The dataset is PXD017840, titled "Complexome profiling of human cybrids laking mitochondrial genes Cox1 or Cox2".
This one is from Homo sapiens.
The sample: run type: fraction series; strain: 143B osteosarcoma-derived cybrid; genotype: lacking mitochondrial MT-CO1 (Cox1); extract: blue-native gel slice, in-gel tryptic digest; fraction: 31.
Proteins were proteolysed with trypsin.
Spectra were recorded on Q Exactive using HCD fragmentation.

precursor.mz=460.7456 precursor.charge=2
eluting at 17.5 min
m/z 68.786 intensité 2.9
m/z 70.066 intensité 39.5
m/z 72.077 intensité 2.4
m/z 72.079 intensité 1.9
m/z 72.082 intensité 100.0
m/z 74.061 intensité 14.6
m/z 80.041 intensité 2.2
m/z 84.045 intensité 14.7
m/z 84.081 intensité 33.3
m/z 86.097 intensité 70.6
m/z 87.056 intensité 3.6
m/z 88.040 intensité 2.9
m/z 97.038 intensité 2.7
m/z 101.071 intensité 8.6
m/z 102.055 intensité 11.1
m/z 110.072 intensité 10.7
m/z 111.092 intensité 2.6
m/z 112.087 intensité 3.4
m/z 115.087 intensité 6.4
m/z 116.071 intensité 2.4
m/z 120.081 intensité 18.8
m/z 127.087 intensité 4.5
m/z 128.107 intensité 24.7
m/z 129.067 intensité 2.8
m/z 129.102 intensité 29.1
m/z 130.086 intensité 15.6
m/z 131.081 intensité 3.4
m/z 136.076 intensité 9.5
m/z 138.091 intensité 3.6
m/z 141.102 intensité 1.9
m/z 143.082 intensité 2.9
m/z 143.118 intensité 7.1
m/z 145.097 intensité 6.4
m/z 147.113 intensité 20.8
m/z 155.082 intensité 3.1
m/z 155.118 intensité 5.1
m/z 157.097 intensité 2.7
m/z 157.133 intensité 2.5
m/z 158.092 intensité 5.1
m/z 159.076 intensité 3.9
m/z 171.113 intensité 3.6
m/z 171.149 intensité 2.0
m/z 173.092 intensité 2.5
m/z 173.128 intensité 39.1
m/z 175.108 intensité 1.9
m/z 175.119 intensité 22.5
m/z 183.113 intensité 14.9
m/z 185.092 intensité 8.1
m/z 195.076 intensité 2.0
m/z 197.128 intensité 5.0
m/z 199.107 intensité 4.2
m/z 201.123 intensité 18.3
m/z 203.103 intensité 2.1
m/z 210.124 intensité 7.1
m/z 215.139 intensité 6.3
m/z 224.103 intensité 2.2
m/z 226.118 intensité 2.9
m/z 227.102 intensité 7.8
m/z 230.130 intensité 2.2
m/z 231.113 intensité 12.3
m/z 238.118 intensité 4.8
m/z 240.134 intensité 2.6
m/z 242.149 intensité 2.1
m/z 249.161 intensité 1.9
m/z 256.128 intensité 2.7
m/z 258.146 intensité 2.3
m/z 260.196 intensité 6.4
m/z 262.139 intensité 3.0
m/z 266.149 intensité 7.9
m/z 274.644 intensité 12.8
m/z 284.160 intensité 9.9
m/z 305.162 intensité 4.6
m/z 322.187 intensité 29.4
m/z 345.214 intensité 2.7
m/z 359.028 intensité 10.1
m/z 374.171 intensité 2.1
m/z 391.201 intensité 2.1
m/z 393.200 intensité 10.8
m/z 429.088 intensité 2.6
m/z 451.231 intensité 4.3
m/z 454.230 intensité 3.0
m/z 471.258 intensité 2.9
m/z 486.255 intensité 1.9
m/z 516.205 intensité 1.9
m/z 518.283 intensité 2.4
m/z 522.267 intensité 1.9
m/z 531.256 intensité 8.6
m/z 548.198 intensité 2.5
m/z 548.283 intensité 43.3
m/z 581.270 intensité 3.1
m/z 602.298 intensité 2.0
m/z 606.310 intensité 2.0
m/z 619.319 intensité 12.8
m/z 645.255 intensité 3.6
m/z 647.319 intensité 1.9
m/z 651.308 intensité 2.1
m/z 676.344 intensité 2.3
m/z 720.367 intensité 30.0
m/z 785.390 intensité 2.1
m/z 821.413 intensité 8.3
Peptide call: VTTAPEFR (very high, 99%)
Matched intensity: 54%; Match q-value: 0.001; Protein match: Cytochrome b-c1 complex subunit 2, mitochondrial (UQCRC2, P22695); Protein's organism: Homo sapiens; Measured neutral mass: 919.477 Da
Peak assignments: 70.066 -> imm. P; 72.082 -> imm. V; 74.061 -> imm. T; 84.045 -> imm. E-H2O; 102.055 -> imm. E; 112.087 -> imm. R-NH3; 120.081 -> imm. F; 145.097 -> int TA-CO; 155.082 -> int TA-H2O; 158.092 -> y1-NH3; 173.092 -> int TA; 173.128 -> a2; 175.108 -> int TT-CO; 175.119 -> y1; 183.113 -> b2-H2O; 185.092 -> int TT-H2O; 199.107 -> int PE-CO; 201.123 -> b2; 203.103 -> int TT; 227.102 -> int PE; 274.644 -> y4 2+; 284.160 -> b3-H2O; 305.162 -> y2-NH3; 322.187 -> y2; 374.171 -> int PEF; 451.231 -> y3; 531.256 -> y4-NH3; 548.283 -> y4; 602.298 -> y5-NH3; 619.319 -> y5; 720.367 -> y6; 821.413 -> y7